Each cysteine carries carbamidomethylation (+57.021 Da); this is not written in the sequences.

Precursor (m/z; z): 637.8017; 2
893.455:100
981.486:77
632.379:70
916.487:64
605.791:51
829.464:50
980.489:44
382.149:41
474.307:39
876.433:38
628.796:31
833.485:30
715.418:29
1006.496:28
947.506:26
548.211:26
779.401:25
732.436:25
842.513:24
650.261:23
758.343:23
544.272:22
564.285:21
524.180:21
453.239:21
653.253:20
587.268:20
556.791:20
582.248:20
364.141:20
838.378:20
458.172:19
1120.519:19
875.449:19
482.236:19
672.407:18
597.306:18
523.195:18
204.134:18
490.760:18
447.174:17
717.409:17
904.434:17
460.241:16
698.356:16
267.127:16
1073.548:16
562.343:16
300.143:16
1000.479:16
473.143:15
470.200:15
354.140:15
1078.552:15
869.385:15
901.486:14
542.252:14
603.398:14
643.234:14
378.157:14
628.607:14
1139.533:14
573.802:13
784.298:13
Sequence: M[Oxidation]FSNM[Oxidation]ASSLVR, near certain
PTMs: oxidation on M1 and oxidation on M5
Theoretical neutral mass: 1273.5795 Da
Mass error: +7.3 ppm
Matched intensity: 39%
Bond coverage: 6 of 10
Observed mass: 1273.589 Da
Residues whose order the peaks leave open: A6-S7, S8-R11
Peaks accounted for:
  474.31 y4
  632.38 y6
  779.40 y7
  893.46 y8
  980.49 y9
  564.29 y10++
  382.15 b3
  643.23 b5
  715.42 y7-CH4SO
  829.46 y8-CH4SO
  875.45 y8-H2O
  876.43 y8-NH3
  916.49 y9-CH4SO
  482.24 y9-NH3++
  364.14 b3-H2O
  628.80 prec-H2O++

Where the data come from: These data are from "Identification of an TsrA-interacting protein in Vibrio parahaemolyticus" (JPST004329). The study asks how the small protein TsrA represses the type III secretion system 2 regulator VtrB in Vibrio parahaemolyticus. His-tagged TsrA on Ni-NTA beads was incubated with bacterial lysate, and a co-purifying band of about 17 kDa was cut from an SDS-PAGE gel and identified by LC-MS/MS. Experimental condition: organism: Vibrio parahaemolyticus; strain: RIMD2210633. Digestion enzyme: trypsin.